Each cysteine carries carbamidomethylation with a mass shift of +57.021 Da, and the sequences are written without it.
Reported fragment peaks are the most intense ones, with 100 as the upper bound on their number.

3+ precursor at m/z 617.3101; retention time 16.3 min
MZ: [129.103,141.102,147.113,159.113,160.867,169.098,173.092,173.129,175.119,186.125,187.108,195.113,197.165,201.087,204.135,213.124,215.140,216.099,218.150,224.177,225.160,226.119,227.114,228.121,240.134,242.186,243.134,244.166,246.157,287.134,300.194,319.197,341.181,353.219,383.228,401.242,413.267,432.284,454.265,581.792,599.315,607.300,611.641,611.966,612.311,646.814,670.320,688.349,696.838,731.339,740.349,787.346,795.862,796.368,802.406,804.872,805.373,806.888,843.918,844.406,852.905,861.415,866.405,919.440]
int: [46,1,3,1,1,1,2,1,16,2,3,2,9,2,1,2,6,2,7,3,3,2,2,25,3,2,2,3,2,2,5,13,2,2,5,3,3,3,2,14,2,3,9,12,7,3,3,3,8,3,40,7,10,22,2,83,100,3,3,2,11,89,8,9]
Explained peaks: y14 2+ M+1 805.373, y15 2+ 861.415, y14 2+ 804.872, y13 2+ 740.349, y14-NH3 2+ 796.368, y1 175.119, y10 2+ 581.792, y15-NH3 2+ 852.905, y14-H2O 2+ 795.862, p-NH3 3+ 611.641, y8 919.440, y12 2+ 696.838, internal LE-CO 215.140, y13-H2O 2+ 731.339, b2-NH3 225.160, b2-H2O 224.177, b12 2+ 670.320, b6 688.349, b2 242.186, y2 246.157, internal LE 243.134, b3-H2O 353.219, internal SQ 216.099
Call: KLESTESRSSFSQHAR - very strong
Monoisotopic mass: 1848.9078 Da | Share of listed intensity explained: 68% | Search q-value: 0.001 | From protein: Prelamin-A/C (LMNA, P02545) | Location: 420-435 | Species: Homo sapiens | Residues the ladder does not order: T5-E6, S7-R8, S9-S12, Q13-H14

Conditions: The biological material was derived from Homo sapiens. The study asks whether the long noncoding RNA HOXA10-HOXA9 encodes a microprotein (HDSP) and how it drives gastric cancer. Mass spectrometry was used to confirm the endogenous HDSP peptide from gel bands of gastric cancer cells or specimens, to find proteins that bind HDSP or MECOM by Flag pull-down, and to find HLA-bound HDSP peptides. The sample was digested using trypsin. Acquired on Q Exactive HF with HCD.